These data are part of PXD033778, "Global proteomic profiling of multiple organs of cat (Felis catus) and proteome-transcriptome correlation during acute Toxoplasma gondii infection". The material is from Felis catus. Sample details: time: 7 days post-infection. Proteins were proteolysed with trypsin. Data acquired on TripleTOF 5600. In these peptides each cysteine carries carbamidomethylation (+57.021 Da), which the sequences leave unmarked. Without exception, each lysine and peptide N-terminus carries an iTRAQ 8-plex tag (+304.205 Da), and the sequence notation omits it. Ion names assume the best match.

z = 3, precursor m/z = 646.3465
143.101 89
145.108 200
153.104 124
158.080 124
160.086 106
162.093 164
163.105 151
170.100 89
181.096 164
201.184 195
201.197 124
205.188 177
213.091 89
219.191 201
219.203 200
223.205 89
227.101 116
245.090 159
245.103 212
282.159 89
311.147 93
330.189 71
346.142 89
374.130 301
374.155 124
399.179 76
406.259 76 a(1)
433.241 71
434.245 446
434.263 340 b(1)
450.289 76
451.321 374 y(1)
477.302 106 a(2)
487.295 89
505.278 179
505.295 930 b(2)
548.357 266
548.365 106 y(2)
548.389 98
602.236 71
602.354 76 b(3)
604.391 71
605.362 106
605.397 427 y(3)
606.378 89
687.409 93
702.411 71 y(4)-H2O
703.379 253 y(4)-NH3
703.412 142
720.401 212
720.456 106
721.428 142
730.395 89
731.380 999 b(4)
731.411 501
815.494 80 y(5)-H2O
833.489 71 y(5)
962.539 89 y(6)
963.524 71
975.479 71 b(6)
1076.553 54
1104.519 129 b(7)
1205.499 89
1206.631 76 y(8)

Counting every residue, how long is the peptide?
The peptide has 12 residues.

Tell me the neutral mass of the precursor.
1936.018 Da, found by subtracting 1.00728 from the m/z and multiplying the difference by 3.

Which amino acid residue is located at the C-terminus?
Lysine (K).

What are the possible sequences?
EAPEPM(ox)ELDGPK
Match probability: 0.90

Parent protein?
Signal transducer and activator of transcription (STAT1, A0ABI7ZKF4), residues 821 to 832.